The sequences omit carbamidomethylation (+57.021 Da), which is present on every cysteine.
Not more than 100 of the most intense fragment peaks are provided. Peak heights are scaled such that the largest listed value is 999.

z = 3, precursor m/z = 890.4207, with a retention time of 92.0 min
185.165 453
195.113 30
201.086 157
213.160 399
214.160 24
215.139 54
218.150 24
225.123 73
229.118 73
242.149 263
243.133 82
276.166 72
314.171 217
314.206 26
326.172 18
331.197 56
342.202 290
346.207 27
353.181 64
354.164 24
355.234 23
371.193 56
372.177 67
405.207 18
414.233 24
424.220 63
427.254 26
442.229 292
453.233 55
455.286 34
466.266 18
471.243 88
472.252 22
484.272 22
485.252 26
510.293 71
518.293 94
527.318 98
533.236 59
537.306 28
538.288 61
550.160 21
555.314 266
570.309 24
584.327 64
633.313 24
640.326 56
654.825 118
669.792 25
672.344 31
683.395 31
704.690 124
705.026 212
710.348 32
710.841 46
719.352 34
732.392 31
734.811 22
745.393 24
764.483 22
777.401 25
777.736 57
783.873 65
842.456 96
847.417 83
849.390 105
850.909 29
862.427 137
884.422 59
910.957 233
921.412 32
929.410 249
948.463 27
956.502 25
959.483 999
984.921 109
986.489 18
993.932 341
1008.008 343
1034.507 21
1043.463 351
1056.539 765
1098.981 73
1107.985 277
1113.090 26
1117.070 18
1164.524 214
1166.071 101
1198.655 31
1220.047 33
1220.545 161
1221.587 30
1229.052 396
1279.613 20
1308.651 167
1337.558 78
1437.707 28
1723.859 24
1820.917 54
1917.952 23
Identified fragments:
y2 +TR	276.17
y3 +E	405.21
y4 +L	518.29
y5 +D	633.31
y6 +V	732.39
y7 +D	847.42
y11	1308.65
y11^2+	654.83
y12 +E	1437.71
y12^2+	719.35
y13^2+ +E	783.87
y14^2+ +M	849.39
y15^2+ +C	929.41
y16^2+ +E	993.93
y17^2+ +V	1043.46
y18^2+ +E	1107.99
y19^2+ +L	1164.52
y20^2+ +E	1229.05
b2 +LV	213.16
b3 +E	342.20
b4 +L	455.29
b5 +E	584.33
b6 +V	683.40
y12-H2O^2+	710.35
y12-NH3^2+	710.84
y16-H2O^2+	984.92
y18-H2O^2+	1098.98
y20-H2O^2+	1220.05
y20-NH3^2+	1220.55
a2	185.17
a3	314.21
prec-H2O^3+	884.42
internal EL-CO	215.14
internal EL-H2O	225.12
internal VE	229.12
internal EL	243.13
internal ELE-H2O	354.16
internal ELE	372.18
internal VELE	471.24
internal ECME	550.16
Peptide: LVELEVECMEEPNHLDVDLETR - 99%
PTMs: only the fixed ones | Elemental formula: C112H181N29O42S2 | Calculated monoisotopic mass: 2668.2360 Da | Precursor mass error: +1.6 ppm | Share of listed intensity explained: 46% | Protein: Chromodomain-helicase-DNA-binding protein 8 (CHD8, Q9HCK8) | Order not fixed by the main ion series: L1-V2, P12-L15, T21-R22

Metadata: Taxon: Homo sapiens. Experimental condition: strain: U2OS; treatment: hydroxyurea; time: 2 h; extract: His10-SUMO-2 conjugate purification (denaturing). The peptides come from proteins digested with trypsin. The peptide ions were fragmented by HCD.